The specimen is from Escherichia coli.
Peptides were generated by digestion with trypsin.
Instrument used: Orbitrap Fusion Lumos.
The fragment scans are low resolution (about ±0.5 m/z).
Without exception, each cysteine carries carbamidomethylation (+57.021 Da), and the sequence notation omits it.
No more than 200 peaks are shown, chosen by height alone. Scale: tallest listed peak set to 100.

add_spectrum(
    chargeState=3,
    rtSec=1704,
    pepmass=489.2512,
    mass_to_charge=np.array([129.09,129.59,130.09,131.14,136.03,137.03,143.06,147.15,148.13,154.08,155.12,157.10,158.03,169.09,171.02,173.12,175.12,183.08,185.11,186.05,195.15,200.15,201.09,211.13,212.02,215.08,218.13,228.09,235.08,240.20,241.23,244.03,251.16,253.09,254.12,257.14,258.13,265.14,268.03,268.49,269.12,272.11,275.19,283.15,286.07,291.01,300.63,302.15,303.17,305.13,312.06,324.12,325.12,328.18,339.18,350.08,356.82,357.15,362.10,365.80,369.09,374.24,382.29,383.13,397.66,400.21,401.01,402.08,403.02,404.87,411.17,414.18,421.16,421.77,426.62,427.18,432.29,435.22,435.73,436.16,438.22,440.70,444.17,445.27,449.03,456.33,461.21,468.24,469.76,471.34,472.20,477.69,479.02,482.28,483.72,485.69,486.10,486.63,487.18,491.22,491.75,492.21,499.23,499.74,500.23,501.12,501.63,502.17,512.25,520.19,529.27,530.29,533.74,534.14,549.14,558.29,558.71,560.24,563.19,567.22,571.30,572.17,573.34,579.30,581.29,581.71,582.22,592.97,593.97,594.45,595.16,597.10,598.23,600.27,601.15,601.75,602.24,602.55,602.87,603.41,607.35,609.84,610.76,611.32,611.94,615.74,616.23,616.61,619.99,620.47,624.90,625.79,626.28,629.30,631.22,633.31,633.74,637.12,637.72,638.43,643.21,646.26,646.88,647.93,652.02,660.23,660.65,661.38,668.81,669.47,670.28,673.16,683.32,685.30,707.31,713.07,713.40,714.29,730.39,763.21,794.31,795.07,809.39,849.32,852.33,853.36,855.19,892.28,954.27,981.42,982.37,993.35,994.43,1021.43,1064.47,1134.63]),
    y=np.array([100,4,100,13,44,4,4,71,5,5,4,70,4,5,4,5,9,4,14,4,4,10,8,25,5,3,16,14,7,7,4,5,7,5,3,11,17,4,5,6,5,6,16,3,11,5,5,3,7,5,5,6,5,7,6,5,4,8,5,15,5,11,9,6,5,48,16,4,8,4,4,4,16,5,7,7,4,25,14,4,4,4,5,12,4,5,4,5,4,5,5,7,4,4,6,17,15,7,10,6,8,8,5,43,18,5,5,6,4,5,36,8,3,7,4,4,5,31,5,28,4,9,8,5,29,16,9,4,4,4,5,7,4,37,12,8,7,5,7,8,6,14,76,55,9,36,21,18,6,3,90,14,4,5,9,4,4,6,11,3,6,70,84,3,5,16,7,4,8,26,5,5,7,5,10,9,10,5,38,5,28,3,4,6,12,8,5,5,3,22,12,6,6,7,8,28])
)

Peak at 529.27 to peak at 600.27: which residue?
They sit 71.00 apart, and that matches alanine (A) (residue mass 71.04).

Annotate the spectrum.
y1-H2O 129.09
b11++ 624.90
y1 147.15
b4 400.21
immonium Y 136.03
b9++ 499.74
b6 600.27
b5 529.27
b10++ 581.29
b8++ 435.22
b2-NH3 211.13
b12++ 660.23
b4 isotope 401.01
y2 218.13
b2 228.09
b6 isotope 601.15
a3 257.14
b7 713.40
a2 or y2-H2O 200.15
b5 isotope 530.29
b7 isotope 714.29
y3 305.13
y4 468.24

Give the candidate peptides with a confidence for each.
ARGDEALREYSAK
Match confidence: 0.99

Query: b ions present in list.
b2, b4, b5, b6, b7, b8, b9, b10, b11 and b12.

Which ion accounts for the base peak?
The ion y1-H2O gives the peak at m/z 129.09; it corresponds to the last residue (K), charge 1+ after loss of water.

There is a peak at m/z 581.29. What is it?
You are looking at b10++ at m/z 581.29, which corresponds to the first 10 residues (ARGDEALREY), charge 2+.